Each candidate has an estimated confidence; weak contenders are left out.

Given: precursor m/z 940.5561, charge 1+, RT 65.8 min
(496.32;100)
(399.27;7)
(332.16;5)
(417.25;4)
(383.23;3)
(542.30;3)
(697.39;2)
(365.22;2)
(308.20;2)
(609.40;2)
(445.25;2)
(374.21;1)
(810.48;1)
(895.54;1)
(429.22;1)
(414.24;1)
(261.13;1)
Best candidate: APYIPPLGL (prob. 90%)
PTMs: none | Formula: C47H73N9O11 | Calculated monoisotopic mass: 939.5430 Da | Cleavages seen: 3 of 8 | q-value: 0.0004 | Measured neutral mass: 939.549 Da
Peaks accounted for: 399.27 y4, 496.32 y5, 609.40 y6, 332.16 b3, 445.25 b4, 542.30 b5, 417.25 a4, 261.13 int. PY, 308.20 int. IPP, 365.22 int. PPLG, 374.21 int. PYI

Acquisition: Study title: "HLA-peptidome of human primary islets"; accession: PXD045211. Organism: Homo sapiens. There was no protease digestion in this experiment. The mass spectrometer was timsTOF SCP.